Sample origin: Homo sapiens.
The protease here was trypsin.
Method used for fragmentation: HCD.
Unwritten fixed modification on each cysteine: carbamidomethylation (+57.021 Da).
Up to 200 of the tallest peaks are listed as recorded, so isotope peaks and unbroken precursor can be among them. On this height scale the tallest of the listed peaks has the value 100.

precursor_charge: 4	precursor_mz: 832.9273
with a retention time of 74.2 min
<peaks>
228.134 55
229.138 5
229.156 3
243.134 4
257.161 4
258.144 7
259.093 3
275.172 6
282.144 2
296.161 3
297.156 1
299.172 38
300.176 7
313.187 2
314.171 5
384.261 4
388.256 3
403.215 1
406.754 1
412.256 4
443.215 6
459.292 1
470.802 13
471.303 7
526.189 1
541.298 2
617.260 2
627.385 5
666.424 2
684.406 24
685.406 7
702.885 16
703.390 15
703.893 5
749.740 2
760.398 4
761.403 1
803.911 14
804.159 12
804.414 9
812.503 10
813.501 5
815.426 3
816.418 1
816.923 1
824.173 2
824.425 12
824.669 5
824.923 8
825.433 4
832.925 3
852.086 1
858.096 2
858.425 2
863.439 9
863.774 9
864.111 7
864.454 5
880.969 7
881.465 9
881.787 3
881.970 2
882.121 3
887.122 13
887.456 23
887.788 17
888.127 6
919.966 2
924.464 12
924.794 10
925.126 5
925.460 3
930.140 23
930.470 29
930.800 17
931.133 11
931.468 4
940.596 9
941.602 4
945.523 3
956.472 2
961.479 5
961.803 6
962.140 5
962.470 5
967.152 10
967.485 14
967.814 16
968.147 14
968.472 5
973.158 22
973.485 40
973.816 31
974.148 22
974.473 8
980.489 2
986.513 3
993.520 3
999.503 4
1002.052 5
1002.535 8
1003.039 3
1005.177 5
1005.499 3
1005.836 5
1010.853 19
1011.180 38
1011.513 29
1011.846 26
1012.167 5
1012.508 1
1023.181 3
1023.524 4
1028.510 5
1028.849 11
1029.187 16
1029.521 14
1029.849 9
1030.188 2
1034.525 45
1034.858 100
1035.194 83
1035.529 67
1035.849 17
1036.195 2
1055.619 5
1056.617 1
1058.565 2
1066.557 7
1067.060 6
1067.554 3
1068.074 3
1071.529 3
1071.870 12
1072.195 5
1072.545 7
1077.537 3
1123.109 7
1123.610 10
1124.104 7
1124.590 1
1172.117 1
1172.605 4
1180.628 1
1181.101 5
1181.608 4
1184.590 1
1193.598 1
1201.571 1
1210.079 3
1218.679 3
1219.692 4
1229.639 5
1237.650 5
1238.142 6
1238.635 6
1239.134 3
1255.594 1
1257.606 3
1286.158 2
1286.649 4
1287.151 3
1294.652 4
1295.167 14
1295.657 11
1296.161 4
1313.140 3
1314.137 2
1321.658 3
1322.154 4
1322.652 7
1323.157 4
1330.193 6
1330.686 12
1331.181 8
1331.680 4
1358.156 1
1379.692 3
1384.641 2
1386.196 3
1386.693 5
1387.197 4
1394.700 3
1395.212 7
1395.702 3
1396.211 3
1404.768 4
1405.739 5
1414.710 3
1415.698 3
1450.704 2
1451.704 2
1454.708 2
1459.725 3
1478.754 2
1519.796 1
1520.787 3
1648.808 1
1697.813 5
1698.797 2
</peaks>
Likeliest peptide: VQALEEANNDLENKIQDWYDKKGPAAIQK (high)
Elemental formula: C146H230N40O49
Error: +2.0 ppm
Cleavages seen: 24 of 28
Explained peaks: 1034.858 is y(27)(3+) 13C | 1035.194 is y(27)(3+) 13C2 | 1035.529 is y(27)(3+) 13C3 | 228.134 is b(2) | 1034.525 is y(27)(3+) | 973.485 is y(25)(3+) 13C | 1011.180 is y(26)(3+) 13C | 299.172 is b(3) | 973.816 is y(25)(3+) 13C2 | 1011.513 is y(26)(3+) 13C2 | 930.470 is y(24)(3+) 13C | 1011.846 is y(26)(3+) 13C3 | 684.406 is y(7) | 887.456 is y(23)(3+) 13C | 930.140 is y(24)(3+) | 973.158 is y(25)(3+) | 974.148 is y(25)(3+) 13C3 | 1010.853 is y(26)(3+) | 930.800 is y(24)(3+) 13C2 | 887.788 is y(23)(3+) 13C2 | 702.885 is y(12)(2+) | 703.390 is y(12)(2+) 13C | 470.802 is y(9)(2+) | 887.122 is y(23)(3+) | 1330.686 is y(23)(2+) 13C | 824.425 is y(14)(2+) | 931.133 is y(24)(3+) 13C3 | 1123.610 is y(19)(2+) 13C | 812.503 is y(8) | 863.774 is y(22)(3+) 13C | 863.439 is y(22)(3+) | 940.596 is y(9) | 881.465 is y(15)(2+) 13C | 824.923 is y(14)(2+) 13C | 1331.181 is y(23)(2+) 13C2 | 880.969 is y(15)(2+) | 685.406 is y(7) 13C | 1123.109 is y(19)(2+) | 864.111 is y(22)(3+) 13C2 | 1124.104 is y(19)(2+) 13C2 | 1066.557 is y(18)(2+) | 471.303 is y(9)(2+) 13C | 300.176 is b(3) 13C | 1395.212 is y(24)(2+) 13C | 258.144 is y(2)-NH3 | 1322.652 is y(23)-NH3(2+) 13C2 | 1330.193 is y(23)(2+) | 1238.142 is y(21)(2+) 13C | 1067.060 is y(18)(2+) 13C | 443.215 is internal ALEE | 1238.635 is y(21)(2+) 13C2 | 888.127 is y(23)(3+) 13C3 | 275.172 is y(2) | 1237.650 is y(21)(2+) | 1386.693 is y(24)-NH3(2+) 13C | 864.454 is y(22)(3+) 13C3 | 1002.052 is y(17)(2+) | 314.171 is internal ALE | 1055.619 is y(10) | 813.501 is y(8) 13C | 703.893 is y(12)(2+) 13C2 | 627.385 is y(6) | 229.138 is b(2) 13C | 1323.157 is y(23)-NH3(2+) 13C3 | 243.134 is internal LE | 257.161 is y(2)-H2O | 1286.649 is y(22)-NH3(2+) 13C | 760.398 is y(13)(2+) | 1294.652 is y(22)(2+) | 384.261 is a(4) | 412.256 is b(4) | 1331.680 is y(23)(2+) 13C3 | 941.602 is y(9) 13C | 1387.197 is y(24)-NH3(2+) 13C2 | 1219.692 is y(11) 13C | 1322.154 is y(23)-NH3(2+) 13C | 1404.768 is y(12) | 1239.134 is y(21)(2+) 13C3 | 1218.679 is y(11) | 1067.554 is y(18)(2+) 13C2 | 1386.196 is y(24)-NH3(2+) | 832.925 is prec(4+) | 296.161 is internal ALE-H2O | 1321.658 is y(23)-NH3(2+) | 388.256 is y(3) | 1287.151 is y(22)-NH3(2+) 13C2 | 259.093 is internal EE | 1396.211 is y(24)(2+) 13C3 | 815.426 is y(14)-H2O(2+) | 1394.700 is y(24)(2+) | 993.520 is y(17)-NH3(2+) | 1395.702 is y(24)(2+) 13C2 | 1286.158 is y(22)-NH3(2+) | 1450.704 is y(25)-NH3(2+) | 881.970 is y(15)(2+) 13C2 | 282.144 is b(3)-NH3 | 541.298 is b(5) | 313.187 is internal QAL | 1172.117 is y(20)-NH3(2+) | 297.156 is internal GPAA | 406.754 is y(8)(2+) | 1519.796 is y(13) | 1056.617 is y(10) 13C | 459.292 is y(4) | 1180.628 is y(20)(2+)